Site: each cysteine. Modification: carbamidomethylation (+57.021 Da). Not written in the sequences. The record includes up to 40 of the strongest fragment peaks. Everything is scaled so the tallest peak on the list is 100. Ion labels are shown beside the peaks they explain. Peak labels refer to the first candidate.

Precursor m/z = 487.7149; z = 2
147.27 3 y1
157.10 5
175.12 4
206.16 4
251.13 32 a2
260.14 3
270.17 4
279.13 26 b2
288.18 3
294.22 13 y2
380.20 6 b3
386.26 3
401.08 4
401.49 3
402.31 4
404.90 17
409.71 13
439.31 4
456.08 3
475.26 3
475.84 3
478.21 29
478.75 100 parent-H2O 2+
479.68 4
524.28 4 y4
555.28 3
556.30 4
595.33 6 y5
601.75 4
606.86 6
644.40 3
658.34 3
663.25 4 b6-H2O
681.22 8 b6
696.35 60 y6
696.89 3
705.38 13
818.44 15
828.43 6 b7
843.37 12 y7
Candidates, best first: {"MFTADDFK": "near certain"}
Modified residues: none
Molecular formula: C44H63N9O14S
Monoisotopic mass: 973.4215 Da
Precursor mass error: -6.4 ppm
Intensity explained: 62%
Bond coverage: 6 of 7
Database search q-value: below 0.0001
From protein: ARMET C-terminal domain-containing protein (AB1Y20_011769, A0AB34IID2)
Taxon: Prymnesium parvum
Order not shown by the fragments: none

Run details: Organism: Prymnesium parvum. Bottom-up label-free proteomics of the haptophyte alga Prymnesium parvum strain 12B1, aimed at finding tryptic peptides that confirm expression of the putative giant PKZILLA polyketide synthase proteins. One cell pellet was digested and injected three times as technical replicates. For digestion, trypsin was used. The measurements used Orbitrap Fusion as the mass spectrometer and CID for fragmentation. Fragment masses are of low resolution, good to about 0.5 m/z.